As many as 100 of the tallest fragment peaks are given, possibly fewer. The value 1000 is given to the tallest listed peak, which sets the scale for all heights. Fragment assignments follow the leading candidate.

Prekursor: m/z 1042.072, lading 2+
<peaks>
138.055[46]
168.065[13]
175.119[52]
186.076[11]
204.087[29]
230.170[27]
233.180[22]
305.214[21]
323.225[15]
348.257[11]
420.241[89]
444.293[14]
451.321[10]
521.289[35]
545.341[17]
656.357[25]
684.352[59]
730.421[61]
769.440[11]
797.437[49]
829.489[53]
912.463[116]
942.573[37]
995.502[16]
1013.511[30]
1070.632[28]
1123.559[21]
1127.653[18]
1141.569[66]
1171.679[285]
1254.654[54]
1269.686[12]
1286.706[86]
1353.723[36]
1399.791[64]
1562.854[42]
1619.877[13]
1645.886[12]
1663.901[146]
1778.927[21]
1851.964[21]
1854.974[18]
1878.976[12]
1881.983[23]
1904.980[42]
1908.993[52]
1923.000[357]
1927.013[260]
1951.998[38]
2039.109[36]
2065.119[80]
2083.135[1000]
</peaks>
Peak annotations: y1+ = 175.119, y4+ = 444.293, y5+ = 545.341, y7+ = 730.421, y8+ = 829.489, y9+ = 942.573, y10+ = 1070.632, y11+ = 1171.679, y12+ = 1286.706, y13+ = 1399.791, y14+ = 1562.854, y15+ = 1663.901, b1+ = 420.241, b2+ = 521.289, b3+ = 684.352, b4+ = 797.437, b5+ = 912.463, b6+ = 1013.511, b7+ = 1141.569, b8+ = 1254.654, b9+ = 1353.723, y12-NH3+ = 1269.686, y15-H2O+ = 1645.886, b6-H2O+ = 995.502, b7-H2O+ = 1123.559, b14-NH3+ = 1778.927, a3+ = 656.357, a4+ = 769.440, precursor+ = 2083.135, cleaved tag = 305.214
Sequence: [TMTpro]-DTYLDTQIVGQTGVIR
ID confidence: 0.99
Chemical formula: C85[13C]7H152N22[15N]2O30; Monoisotopic mass: 2082.1282 Da; Intensity explained: 69%; Bonds covered: 12 of 15; Organism: Rattus norvegicus; Measured neutral mass: 2082.129 Da; Order taken from the database: G10-Q11, G13-I15

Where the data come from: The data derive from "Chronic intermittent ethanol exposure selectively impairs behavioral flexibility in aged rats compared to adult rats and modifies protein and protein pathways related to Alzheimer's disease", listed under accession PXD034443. The sample was obtained from Rattus norvegicus. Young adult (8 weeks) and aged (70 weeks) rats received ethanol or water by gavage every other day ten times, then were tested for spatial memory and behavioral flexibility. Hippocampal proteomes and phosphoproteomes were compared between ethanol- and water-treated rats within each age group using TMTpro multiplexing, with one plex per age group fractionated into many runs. The sample: material: hippocampus; time: aged (70 weeks old at start); tmt mix: ethanol gavage and water gavage rats; fraction: 21. Peptides were generated by digestion with trypsin. Spectrometer: Q Exactive HF.